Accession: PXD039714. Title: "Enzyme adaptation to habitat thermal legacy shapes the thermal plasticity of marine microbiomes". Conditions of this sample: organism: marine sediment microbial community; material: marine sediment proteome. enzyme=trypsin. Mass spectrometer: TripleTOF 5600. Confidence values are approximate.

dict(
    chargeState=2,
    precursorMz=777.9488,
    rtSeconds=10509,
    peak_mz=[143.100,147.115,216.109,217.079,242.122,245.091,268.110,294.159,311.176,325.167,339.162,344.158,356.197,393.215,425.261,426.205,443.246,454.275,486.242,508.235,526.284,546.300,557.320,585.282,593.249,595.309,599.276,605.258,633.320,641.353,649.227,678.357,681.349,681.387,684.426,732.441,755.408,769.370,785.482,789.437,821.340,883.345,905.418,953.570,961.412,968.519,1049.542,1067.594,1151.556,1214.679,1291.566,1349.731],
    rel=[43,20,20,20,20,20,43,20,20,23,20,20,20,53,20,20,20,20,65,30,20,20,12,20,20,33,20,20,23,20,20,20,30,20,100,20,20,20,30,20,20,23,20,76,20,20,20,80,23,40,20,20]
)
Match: AGLVFNPATPLDVLK, 99%
Chemical formula: C73H119N17O20 | Monoisotopic mass: 1553.8817 Da | Mass error: +0.8 ppm | Matched intensity: 28% | Backbone bonds with an ion: 7 of 14 | Neutral mass: 1553.883 Da | Residues the ladder does not order: A1-V4, P7-A8, L11-L14
Peak annotations:
147.115,y1
684.426,y6
785.482,y7
953.570,y9
1067.594,y10
1214.679,y11
968.519,b10
595.309,int PATPLD